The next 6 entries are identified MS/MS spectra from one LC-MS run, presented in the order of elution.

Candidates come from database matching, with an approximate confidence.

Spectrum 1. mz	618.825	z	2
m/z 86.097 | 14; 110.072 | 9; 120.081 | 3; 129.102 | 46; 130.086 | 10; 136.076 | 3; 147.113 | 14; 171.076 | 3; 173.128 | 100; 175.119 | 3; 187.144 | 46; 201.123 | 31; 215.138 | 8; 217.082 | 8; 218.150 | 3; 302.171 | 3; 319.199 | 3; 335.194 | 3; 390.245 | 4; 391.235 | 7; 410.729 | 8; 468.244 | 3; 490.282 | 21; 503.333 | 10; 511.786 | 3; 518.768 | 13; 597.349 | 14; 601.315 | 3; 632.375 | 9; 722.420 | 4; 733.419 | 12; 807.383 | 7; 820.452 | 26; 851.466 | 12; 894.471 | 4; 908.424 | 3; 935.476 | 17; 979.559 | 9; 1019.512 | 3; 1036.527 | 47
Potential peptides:
- SITDSTELSRK (confidence 99%)
Formula: C50H89N15O21
Bond coverage: 8 of 10
Fragment matches: {"86.097": "immonium L/I", "129.102": "y1-H2O+", "130.086": "y1-NH3+", "147.113": "y1+", "173.128": "a2+", "187.144": "internal IT-CO", "201.123": "b2+", "215.138": "internal IT", "217.082": "internal TD", "302.171": "b3+", "390.245": "y3+", "410.729": "y7++", "468.244": "y8++", "503.333": "y4+", "518.768": "y9++", "632.375": "y5+", "733.419": "y6+", "820.452": "y7+", "935.476": "y8+", "1036.527": "y9+"}

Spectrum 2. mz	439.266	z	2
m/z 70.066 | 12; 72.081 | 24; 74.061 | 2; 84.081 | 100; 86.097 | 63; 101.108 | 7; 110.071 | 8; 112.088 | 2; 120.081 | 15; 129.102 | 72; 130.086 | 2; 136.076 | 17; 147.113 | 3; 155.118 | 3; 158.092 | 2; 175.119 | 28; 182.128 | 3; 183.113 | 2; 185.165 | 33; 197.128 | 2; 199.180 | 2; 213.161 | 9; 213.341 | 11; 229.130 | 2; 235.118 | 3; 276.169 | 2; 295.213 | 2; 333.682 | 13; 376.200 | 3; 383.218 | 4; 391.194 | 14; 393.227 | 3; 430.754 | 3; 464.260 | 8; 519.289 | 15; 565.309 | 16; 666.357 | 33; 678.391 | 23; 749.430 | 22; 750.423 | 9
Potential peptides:
- KALTAFAR (confidence 99%)
Formula: C40H68N12O10
Bond coverage: 6 of 7
Fragment matches: {"74.061": "immonium T", "84.081": "immonium K-NH3", "86.097": "immonium L/I", "101.108": "a1+", "112.088": "immonium R-NH3", "120.081": "immonium F", "158.092": "y1-NH3+", "175.119": "y1+", "182.128": "b2-H2O+", "183.113": "b2-NH3+", "229.130": "y2-NH3+", "295.213": "b3-H2O+", "376.200": "y3-NH3+", "393.227": "y3+", "430.754": "parent-NH3++", "464.260": "y4+", "565.309": "y5+", "678.391": "y6+", "749.430": "y7+"}

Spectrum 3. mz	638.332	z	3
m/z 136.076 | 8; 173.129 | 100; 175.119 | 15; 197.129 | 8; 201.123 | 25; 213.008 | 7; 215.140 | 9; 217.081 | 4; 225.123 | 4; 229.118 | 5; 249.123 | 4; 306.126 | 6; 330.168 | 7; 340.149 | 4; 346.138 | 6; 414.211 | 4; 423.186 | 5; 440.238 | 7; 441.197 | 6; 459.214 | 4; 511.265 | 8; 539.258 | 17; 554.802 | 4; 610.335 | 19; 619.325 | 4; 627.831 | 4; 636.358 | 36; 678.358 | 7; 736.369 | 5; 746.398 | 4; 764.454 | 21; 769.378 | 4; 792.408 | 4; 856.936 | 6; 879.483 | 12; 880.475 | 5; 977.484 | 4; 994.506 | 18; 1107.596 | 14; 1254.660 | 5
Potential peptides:
- TVELDTFLDDKPVQHR (confidence 99%)
Formula: C84H133N23O28
Bond coverage: 11 of 15
Fragment matches: {"173.129": "a2+", "175.119": "y1+", "197.129": "internal PV", "201.123": "b2+", "217.081": "internal DT", "229.118": "internal VE", "249.123": "internal TF", "330.168": "b3+", "440.238": "y3+", "619.325": "y5-NH3+", "627.831": "y10++", "636.358": "y5+", "678.358": "y11++", "764.454": "y6+", "792.408": "y13++", "856.936": "y14++", "879.483": "y7+", "977.484": "y8-NH3+", "994.506": "y8+", "1107.596": "y9+", "1254.660": "y10+"}

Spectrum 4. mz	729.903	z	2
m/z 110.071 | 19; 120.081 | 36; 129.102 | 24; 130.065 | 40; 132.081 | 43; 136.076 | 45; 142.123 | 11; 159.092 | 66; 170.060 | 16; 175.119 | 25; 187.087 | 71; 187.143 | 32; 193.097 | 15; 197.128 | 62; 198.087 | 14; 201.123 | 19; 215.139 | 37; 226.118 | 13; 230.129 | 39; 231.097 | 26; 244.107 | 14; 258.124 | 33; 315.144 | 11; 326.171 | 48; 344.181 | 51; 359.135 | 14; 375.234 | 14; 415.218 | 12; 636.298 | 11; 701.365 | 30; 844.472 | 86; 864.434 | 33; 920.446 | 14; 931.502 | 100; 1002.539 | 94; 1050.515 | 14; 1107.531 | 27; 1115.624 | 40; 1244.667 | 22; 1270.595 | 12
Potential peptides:
- ITELASPQMILSR (confidence 99%)
Formula: C63H111N17O20S
Bond coverage: 7 of 12
Fragment matches: {"175.119": "y1+", "187.143": "a2+", "197.128": "b2-H2O+", "201.123": "internal LS", "215.139": "b2+", "226.118": "internal PQ", "231.097": "internal TE", "326.171": "b3-H2O+", "344.181": "b3+", "375.234": "y3+", "415.218": "internal TELA", "844.472": "y7+", "931.502": "y8+", "1002.539": "y9+", "1115.624": "y10+", "1244.667": "y11+"}

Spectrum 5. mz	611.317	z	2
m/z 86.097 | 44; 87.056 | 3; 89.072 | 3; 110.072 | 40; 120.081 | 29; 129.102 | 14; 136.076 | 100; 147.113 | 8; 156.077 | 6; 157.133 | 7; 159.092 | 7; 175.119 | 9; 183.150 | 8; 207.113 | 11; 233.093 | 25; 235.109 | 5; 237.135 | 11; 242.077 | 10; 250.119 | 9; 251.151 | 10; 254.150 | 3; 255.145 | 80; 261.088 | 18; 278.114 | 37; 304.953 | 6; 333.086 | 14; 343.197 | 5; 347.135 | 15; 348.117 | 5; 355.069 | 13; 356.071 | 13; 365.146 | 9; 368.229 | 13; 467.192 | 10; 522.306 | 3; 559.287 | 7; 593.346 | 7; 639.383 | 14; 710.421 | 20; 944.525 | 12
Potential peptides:
- YNSFAGTLIHV (confidence 99%)
Formula: C57H84N14O16
Bond coverage: 6 of 10
Fragment matches: {"86.097": "immonium L/I", "87.056": "immonium N", "110.072": "immonium H", "120.081": "immonium F", "136.076": "immonium Y", "207.113": "internal SF-CO", "235.109": "internal SF", "237.135": "y2-H2O+", "250.119": "a2+", "251.151": "internal IH", "255.145": "y2+", "261.088": "b2-NH3+", "278.114": "b2+", "343.197": "internal AGTL", "347.135": "b3-H2O+", "348.117": "b3-NH3+", "365.146": "b3+", "368.229": "y3+", "639.383": "y6+", "710.421": "y7+", "944.525": "y9+"}

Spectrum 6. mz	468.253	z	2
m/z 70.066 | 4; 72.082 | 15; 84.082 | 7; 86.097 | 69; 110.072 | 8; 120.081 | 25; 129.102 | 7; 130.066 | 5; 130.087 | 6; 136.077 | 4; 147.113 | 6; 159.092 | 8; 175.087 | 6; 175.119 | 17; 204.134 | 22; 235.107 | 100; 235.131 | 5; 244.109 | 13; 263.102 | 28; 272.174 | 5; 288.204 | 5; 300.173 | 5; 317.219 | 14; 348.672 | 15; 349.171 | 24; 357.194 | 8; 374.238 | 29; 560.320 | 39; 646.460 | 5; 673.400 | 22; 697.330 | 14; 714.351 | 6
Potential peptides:
- DFIWGLGK (confidence 99%)
Formula: C46H66N10O11
Bond coverage: 6 of 7
Fragment matches: {"84.082": "immonium K-NH3", "86.097": "immonium L/I", "120.081": "immonium F", "129.102": "y1-H2O+", "130.087": "y1-NH3+", "147.113": "y1+", "159.092": "immonium W", "204.134": "y2+", "235.107": "a2+", "244.109": "internal WG", "263.102": "b2+", "272.174": "internal IW-CO", "300.173": "internal IW", "317.219": "y3+", "357.194": "internal IWG", "374.238": "y4+", "560.320": "y5+", "673.400": "y6+"}

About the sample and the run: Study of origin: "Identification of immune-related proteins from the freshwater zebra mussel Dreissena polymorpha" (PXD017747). This one is from Dreissena polymorpha. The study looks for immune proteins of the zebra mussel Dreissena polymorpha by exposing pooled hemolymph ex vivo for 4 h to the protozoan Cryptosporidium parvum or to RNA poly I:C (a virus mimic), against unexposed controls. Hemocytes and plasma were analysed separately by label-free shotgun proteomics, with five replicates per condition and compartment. Proteolytic enzyme: trypsin. Run on Q Exactive HF.